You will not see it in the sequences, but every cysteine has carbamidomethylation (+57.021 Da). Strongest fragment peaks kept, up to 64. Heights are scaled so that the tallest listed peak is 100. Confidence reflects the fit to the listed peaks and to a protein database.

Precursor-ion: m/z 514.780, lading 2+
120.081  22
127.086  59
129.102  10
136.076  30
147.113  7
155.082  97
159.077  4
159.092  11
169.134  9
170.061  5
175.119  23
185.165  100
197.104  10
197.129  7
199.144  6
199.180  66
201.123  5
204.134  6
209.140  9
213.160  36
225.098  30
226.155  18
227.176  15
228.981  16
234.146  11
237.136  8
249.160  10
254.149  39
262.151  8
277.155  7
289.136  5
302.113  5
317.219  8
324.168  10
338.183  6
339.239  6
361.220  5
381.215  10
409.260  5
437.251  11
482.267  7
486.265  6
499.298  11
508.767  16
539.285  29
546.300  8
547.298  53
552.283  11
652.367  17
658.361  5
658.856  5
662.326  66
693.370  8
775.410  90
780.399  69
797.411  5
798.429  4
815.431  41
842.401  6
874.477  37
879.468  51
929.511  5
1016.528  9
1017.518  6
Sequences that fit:
* GPVIDWVSR: 99%
Calculated mass: 1027.5451 Da
Share of listed intensity explained: 39%
Cleavages seen: 8 of 8
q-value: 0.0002
Observed mass: 1027.545 Da
Residues whose order the peaks leave open: none
Explained peaks: 127.086: a(2); 155.082: b(2); 159.092: Imm-W; 175.119: y(1); 226.155: a(3); 254.149: b(3); 262.151: y(2); 361.220: y(3); 486.265: y(8)^2+; 547.298: y(4); 662.326: y(5); 775.410: y(6); 874.477: y(7)
Looks chimeric with: VIYLGTFSK, charge 2, m/z 514.29; its peaks: 147.113: y(1); 213.160: b(2); 234.146: y(2); 381.215: y(3); 539.285: y(5); 652.367: y(6); 815.431: y(7)

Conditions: The sample: organism: Metallosphaera javensis; material: whole cells; treatment: none (host monoculture). Digestion: trypsin. Measured on Orbitrap Exploris 480 (HCD).